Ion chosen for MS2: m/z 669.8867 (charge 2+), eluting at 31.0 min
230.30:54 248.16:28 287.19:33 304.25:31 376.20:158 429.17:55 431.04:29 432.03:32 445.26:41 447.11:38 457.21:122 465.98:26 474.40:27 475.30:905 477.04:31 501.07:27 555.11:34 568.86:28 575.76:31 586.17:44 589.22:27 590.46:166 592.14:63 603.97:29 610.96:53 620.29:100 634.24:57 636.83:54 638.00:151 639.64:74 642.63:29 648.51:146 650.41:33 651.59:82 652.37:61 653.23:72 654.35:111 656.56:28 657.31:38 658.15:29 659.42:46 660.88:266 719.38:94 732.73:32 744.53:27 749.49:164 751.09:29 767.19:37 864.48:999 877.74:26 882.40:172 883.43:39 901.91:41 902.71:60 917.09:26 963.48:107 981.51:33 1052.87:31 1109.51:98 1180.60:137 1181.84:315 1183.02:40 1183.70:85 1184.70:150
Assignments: 376.20 [y1 +K[+229.1629]]; 475.30 [y2 +V]; 590.46 [y3 +D]; 719.38 [y4 +E]; 882.40 [y5 +Y]; 287.19 [b1 +[+229.1629]-G]; 457.21 [b2 +K[+42.0106]]; 620.29 [b3 +Y]; 749.49 [b4 +E]; 864.48 [b5 +D]; 963.48 [b6 +V]; 429.17 [a2]; 660.88 [precursor-H2O++]; 883.43 [y5 isotope]
Top candidate: [+229.1629]-GK[+42.0106]YEDVK[+229.1629]
Confidence in the match: 0.99
Close rivals: none
Formula: C55[13C]8H101N11[15N]2O18
Mass error: -0.6 ppm
Intensity explained: 54%
Source protein: Nuclear receptor corepressor 1 (NCOR1, O75376)
Protein positions: 1433-1439
Precursor neutral mass: 1337.759 Da
Residues whose order the peaks leave open: none

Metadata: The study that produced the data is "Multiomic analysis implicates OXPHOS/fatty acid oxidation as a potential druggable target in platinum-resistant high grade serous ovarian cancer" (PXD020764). Sample source (organism): Homo sapiens. Paired high grade serous ovarian cancer cell lines taken from three patients before and after acquiring platinum resistance were treated with carboplatin (8 and 24 hours) or vehicle, in biological triplicate, and profiled by multiomics to find pathways linked to resistance. These runs are the acetylome of the cell lines, multiplexed as six TMT-10plex groups, each with a pooled bridge channel. Conditions of this sample: material: cells; health: high grade serous ovarian cancer; extract: acetyl-lysine peptide enrichment (acetylome); multiplexed conditions: cell line pairs (platinum-sensitive and resistant), carboplatin 8 h, 24 h or vehicle, plus bridge channel. Digestion was done with trypsin. Fragment spectra were generated by CID and measured on Orbitrap Fusion. The fragment scans are low resolution (about ±0.5 m/z).